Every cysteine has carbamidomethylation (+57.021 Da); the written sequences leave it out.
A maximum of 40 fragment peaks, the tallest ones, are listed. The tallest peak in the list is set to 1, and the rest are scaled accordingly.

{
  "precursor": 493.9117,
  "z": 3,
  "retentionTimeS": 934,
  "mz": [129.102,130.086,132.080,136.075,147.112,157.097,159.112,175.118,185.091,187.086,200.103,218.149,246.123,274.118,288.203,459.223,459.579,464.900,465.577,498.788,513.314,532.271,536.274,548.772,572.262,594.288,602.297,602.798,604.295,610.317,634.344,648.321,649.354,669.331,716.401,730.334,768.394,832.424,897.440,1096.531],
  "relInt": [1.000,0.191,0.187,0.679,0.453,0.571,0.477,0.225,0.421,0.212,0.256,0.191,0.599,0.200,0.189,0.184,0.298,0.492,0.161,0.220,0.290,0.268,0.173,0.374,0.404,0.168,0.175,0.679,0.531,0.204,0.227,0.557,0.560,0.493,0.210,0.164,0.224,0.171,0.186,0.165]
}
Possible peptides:
- SPAQAQEVHDELR: 99%
Modified residues: none
Elemental formula: C61H98N20O23
Monoisotopic mass: 1478.7114 Da
Precursor mass error: +1.3 ppm
Explained intensity: 31%
Bonds covered: 9 of 12
Stretches of unproven order: A3-Q4, A5-Q6, D10-E11
Peak assignments: a2 at 157.10 | y1 at 175.12 | b2 at 185.09 | y2 at 288.20 | y12(3+) at 464.90 | y4 at 532.27 | y9(2+) at 548.77 | y11(2+) at 648.32 | y5 at 669.33 | y6 at 768.39 | y7 at 897.44 | y9 at 1096.53

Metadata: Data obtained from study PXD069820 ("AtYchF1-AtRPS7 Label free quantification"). This one is from Arabidopsis thaliana. The sample: material: whole seedlings; time: 11 days old. The protease used was trypsin. Note that the data were acquired on Orbitrap Fusion Lumos with HCD fragmentation.